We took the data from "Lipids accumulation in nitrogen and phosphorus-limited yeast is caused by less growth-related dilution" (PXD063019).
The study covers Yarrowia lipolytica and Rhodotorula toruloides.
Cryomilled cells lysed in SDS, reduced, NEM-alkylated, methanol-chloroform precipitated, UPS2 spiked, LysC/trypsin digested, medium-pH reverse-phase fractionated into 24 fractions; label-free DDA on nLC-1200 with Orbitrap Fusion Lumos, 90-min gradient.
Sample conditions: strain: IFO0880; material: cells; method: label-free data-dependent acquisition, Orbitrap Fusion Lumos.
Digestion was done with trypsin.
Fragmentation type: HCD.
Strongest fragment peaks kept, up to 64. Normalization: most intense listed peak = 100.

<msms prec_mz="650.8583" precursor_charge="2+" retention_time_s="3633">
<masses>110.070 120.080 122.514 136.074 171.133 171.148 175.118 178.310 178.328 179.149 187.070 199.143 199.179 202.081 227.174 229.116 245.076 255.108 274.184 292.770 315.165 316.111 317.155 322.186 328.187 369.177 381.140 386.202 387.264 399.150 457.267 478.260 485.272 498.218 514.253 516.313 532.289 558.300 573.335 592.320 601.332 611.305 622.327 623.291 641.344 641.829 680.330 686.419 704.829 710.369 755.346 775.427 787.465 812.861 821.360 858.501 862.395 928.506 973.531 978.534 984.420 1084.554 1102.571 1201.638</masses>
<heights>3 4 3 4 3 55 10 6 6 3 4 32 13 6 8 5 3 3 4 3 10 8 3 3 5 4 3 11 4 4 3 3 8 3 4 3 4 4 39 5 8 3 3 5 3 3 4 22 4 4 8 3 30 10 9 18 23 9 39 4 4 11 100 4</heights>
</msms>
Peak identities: a2+ (171.148), y1+ (175.118), int(DA) (187.070), b2+ (199.143), int(VE) (229.116), int(ED) (245.076), y2+ (274.184), int(EDA) (316.111), b3+ (328.187), y3+ (387.264), y9-H2O++ (478.260), b5+ (514.253), y4+ (516.313), y5+ (573.335), y11-H2O++ (592.320), y11++ (601.332), y6+ (686.419), b7-H2O+ (710.369), y7+ (787.465), y8+ (858.501), y9+ (973.531), y10-H2O+ (1084.554), y10+ (1102.571), y11+ (1201.638)
Assignment: VVEDATLGELVR
How sure: 0.99
Chemical formula: C56H97N15O20
Matched intensity: 65%
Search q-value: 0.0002
Measured neutral mass: 1299.702 Da